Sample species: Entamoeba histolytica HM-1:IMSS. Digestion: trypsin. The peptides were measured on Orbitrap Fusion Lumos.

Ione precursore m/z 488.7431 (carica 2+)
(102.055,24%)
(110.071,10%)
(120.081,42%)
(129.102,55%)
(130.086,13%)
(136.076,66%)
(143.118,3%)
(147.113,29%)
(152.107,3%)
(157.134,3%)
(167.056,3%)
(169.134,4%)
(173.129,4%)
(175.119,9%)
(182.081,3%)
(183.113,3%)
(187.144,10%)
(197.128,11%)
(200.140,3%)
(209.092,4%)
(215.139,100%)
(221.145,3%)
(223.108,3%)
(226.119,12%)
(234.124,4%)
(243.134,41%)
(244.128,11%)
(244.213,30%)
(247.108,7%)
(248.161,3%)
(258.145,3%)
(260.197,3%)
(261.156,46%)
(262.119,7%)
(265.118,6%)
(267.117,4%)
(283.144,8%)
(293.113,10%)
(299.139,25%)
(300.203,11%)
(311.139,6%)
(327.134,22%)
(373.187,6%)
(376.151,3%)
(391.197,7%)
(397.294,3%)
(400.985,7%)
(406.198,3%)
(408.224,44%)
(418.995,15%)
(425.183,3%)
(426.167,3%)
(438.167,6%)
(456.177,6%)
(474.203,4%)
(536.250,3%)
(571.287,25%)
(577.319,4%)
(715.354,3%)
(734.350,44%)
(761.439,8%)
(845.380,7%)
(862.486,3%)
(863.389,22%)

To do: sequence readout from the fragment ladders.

The precursor has m/z 488.7431 and charge 2+, which gives a neutral mass of 975.472 Da.

Take water plus a proton (19.018) as the start and read the y series from the C-terminus:
y1 147.113: +128.095 = K
y2 261.156: +114.043 = N
y3 408.224: +147.068 = F
y4 571.287: +163.063 = Y
y5 734.350: +163.063 = Y
y6 863.389: +129.039 = E
Taking the last y ion from MH+ leaves 113.09 = L/I

In the b series, reading runs from the N-terminus and begins at a proton (1.007):
b2 243.134: +242.127 = a gap (could be E + L/I, or K + N, in either order)
b3 406.198: +163.064 = Y

The matching sequence is LEYYFNK, which has a calculated mass of 975.470 Da. Note that the steps do not separate L from I.

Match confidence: secure
Peak identities: 147.113: y1, 261.156: y2, 408.224: y3, 571.287: y4, 734.350: y5, 863.389: y6, 243.134: b2, 406.198: b3, 129.102: y1-18, 130.086: y1-17, 244.128: y2-17, 391.197: y3-17, 845.380: y6-18, 215.139: a2, 234.124: int. FN-28, 262.119: int. FN, 265.118: int. EY-28, 283.144: int. YF-28, 293.113: int. EY, 299.139: int. YY-28, 311.139: int. YF, 327.134: int. YY, 425.183: int. YFN, 438.167: int. EYY-18, 456.177: int. EYY, 474.203: int. YYF, 102.055: imm E, 120.081: imm F, 136.076: imm Y